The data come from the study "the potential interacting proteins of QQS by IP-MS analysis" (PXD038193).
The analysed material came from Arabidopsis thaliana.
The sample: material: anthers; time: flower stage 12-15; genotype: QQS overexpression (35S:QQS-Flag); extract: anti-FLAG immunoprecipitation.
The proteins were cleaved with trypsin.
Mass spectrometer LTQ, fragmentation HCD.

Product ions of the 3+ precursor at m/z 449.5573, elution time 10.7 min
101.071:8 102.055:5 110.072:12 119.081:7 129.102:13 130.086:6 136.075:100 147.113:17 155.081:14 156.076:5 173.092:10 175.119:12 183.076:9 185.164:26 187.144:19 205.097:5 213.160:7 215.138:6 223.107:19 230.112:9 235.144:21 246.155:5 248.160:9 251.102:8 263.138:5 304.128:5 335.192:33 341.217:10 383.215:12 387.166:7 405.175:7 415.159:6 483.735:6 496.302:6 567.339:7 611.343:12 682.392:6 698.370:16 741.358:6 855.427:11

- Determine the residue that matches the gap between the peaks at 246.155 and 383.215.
  Taking the difference yields 137.060, in agreement with histidine (H), residue mass 137.059.

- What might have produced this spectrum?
  VYTQC(cam)QAIHAR - very high, 99%

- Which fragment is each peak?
  * 101.07 = imm Q
* 110.07 = imm H
* 136.08 = imm Y
* 175.12 = y1+
* 235.14 = a2+
* 246.16 = y2+
* 263.14 = b2+
* 383.22 = y3+
* 483.74 = y8-NH3++
* 496.30 = y4+
* 567.34 = y5+
* 855.43 = y7+

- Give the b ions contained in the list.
  b2.

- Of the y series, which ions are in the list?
  y1, y2, y3, y4, y5 and y7.

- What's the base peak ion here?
  That's imm Y at m/z 136.075, in other words the immonium ion of tyrosine.